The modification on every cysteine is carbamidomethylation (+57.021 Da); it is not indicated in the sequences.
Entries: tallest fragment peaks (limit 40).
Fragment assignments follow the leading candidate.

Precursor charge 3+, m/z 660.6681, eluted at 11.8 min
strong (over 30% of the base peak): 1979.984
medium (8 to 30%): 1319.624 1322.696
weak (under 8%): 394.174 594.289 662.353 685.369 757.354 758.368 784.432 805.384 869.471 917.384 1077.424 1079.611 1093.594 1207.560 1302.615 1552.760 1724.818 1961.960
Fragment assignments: y7 (805.384); y14 (1552.760); y16 +GD (1724.818); b7 (685.369); b8 +V (784.432); parent (1979.984)
Putative IDs: {"VRGDGSIVYLDGDRTNSR": "probable, 90%"}
Modifications: none; Calculated mass: 1978.9821 Da; Precursor error: +0.2 ppm; Backbone bonds with an ion: 5 of 17; Protein: Deubiquitinating protein VCPIP1 (Vcpip1, Q8CDG3); Protein's organism: Mus musculus; Residues the ladder does not order: V1-R2, G3-D4, G5-I7, Y9-D11, G12-R18

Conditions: Species of origin: Mus musculus. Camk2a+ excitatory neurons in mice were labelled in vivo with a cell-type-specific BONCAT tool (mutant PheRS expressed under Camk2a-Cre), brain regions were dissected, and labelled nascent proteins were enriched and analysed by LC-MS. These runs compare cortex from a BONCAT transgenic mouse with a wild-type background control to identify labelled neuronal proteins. Digestion protease: trypsin. Data acquired on timsTOF Pro.